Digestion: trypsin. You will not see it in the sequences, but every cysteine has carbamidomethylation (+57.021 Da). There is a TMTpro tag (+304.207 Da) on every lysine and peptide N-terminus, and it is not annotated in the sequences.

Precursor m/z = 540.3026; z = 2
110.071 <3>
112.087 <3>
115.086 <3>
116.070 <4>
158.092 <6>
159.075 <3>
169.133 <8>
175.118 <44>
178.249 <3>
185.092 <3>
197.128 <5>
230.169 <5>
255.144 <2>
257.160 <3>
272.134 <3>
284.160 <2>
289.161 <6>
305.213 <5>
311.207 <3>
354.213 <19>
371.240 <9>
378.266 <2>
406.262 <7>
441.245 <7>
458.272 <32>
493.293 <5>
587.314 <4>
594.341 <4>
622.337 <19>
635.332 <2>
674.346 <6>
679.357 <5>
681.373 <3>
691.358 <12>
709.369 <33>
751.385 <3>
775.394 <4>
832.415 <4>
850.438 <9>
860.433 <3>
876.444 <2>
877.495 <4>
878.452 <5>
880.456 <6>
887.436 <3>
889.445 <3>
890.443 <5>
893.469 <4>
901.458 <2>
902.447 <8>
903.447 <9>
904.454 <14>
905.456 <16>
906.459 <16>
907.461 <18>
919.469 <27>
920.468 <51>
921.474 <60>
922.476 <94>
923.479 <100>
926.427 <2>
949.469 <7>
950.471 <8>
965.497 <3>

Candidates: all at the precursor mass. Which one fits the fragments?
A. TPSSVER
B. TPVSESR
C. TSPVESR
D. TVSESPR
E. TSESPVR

TSESPVR, option E. Per candidate, the matched b and y ions number 3 for A, 3 for B, 5 for C, 3 for D and 9 for E.

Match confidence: 0.99
Annotated peaks: 112.087 (R-17 immonium); 158.092 (y(1)-17); 175.118 (y(1)); 257.160 (y(2)-17); 284.160 (SPV internal); 305.213 (tag ion); 354.213 (y(3)-17); 371.240 (y(3)); 378.266 (a(1)); 406.262 (b(1)); 441.245 (y(4)-17); 458.272 (y(4)); 493.293 (b(2)); 587.314 (y(5)); 594.341 (a(3)); 622.337 (b(3)); 674.346 (y(6)); 681.373 (a(4)); 691.358 (b(4)-18); 709.369 (b(4))